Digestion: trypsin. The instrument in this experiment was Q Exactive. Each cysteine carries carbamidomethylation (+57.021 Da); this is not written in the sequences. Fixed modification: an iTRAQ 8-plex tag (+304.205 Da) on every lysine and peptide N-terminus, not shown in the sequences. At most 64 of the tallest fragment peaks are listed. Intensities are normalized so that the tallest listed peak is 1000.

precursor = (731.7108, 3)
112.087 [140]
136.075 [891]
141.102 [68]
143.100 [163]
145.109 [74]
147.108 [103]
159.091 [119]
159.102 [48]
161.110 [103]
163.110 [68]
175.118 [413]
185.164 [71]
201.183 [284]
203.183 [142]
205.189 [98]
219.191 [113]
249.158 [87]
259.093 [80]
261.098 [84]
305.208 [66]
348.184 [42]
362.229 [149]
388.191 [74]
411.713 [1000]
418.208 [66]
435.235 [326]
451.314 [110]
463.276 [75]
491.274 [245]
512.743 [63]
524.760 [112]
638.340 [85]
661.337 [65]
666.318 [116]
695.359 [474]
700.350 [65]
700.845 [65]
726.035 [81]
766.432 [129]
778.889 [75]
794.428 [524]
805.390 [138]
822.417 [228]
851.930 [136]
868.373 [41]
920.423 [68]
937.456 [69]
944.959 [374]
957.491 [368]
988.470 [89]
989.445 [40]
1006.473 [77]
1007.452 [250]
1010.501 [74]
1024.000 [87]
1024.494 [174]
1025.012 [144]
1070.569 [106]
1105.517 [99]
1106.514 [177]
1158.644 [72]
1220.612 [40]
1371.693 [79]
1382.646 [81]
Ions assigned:
  175.118 y1 +R
  435.235 y3 +PY
  822.417 y7
  411.713 y7^2
  937.456 y8 +D
  1024.494 y9 +S
  512.743 y9^2
  700.350 y12^2 +YLV
  851.930 y15^2 +FGV
  362.229 b1 +G
  491.274 b2 +E
  638.340 b3 +F
  695.359 b4 +G
  794.428 b5 +V
  957.491 b6 +Y
  1070.569 b7 +L
  1371.693 b10 +VSD
  418.208 y3-NH3
  661.337 y5-NH3
  805.390 y7-NH3
  920.423 y8-NH3
  1006.473 y9-H2O
  1007.452 y9-NH3
  1105.517 y10-H2O
  1106.514 y10-NH3
  1382.646 y12-NH3
  463.276 a2
  766.432 a5
  726.035 precursor-NH3^3
  388.191 internal GSSR
  112.087 immonium R-NH3
  136.075 immonium Y
ID: GEFGVYLVSDGSSRPYR - 0.99
Elemental formula: C91[13C]7H149N26[15N]O30; Theoretical neutral mass: 2192.1169 Da; Cleavages seen: 12 of 16; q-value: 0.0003; Precursor neutral mass: 2192.111 Da; Stretches of unproven order: G11-R14, P15-Y16